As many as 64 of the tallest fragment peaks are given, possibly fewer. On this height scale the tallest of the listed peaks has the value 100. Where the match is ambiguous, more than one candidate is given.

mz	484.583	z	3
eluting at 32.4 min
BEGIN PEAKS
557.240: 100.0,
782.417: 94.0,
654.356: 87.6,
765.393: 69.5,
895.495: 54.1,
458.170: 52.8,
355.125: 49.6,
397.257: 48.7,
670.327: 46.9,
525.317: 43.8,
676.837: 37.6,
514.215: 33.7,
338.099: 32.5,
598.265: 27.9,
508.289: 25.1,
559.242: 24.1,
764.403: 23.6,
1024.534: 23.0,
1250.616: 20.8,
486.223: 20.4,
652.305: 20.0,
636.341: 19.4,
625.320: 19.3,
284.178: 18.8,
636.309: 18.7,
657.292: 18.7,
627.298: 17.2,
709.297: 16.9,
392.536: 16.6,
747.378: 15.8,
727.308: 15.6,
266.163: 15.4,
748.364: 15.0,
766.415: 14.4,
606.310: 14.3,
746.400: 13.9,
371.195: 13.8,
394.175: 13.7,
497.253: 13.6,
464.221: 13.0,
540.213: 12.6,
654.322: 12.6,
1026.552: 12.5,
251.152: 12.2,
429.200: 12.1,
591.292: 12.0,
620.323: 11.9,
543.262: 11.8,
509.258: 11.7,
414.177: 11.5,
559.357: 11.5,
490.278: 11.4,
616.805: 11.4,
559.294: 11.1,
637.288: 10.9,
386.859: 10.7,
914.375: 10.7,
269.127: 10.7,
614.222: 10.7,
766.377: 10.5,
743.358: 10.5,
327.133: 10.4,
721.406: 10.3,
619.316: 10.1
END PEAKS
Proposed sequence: VMS[-18.0106]QEIQEQLHK
Assignment confidence: moderate, 70%
Lower-ranked matches: VMSQE[-18.0106]IQEQLHK - very weak, 5%; something else - very weak, 25%
Positional isomers that this scan does not fully resolve.
Measured neutral mass: 1450.727 Da
Peak labels under the best match: [(251.15, "int. LH"), (266.16, "y2-H2O"), (327.13, "int. S[-18.0106]QE"), (371.20, "int. QEI"), (397.26, "y3"), (458.17, "int. MS[-18.0106]QE"), (508.29, "y4-NH3"), (525.32, "y4"), (540.21, "b5-NH3"), (557.24, "b5"), (636.34, "y5-H2O"), (652.31, "b6-H2O"), (654.36, "y5"), (670.33, "b6"), (676.84, "y11 2+"), (764.40, "y6-H2O"), (765.39, "y6-NH3"), (782.42, "y6"), (895.50, "y7"), (1024.53, "y8")]

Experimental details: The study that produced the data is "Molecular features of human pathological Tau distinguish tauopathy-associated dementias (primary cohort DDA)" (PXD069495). organism=Homo sapiens. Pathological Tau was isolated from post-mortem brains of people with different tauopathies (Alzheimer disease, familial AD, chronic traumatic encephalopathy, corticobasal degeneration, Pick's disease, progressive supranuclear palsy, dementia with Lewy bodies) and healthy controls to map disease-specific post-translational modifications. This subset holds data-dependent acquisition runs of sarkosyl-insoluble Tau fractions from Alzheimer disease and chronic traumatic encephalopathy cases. Sample details: material: cerebral cortex; clinical group: chronic traumatic encephalopathy; extract: sarkosyl-insoluble fraction. Protein cleavage by trypsin. Which instrument? timsTOF Pro.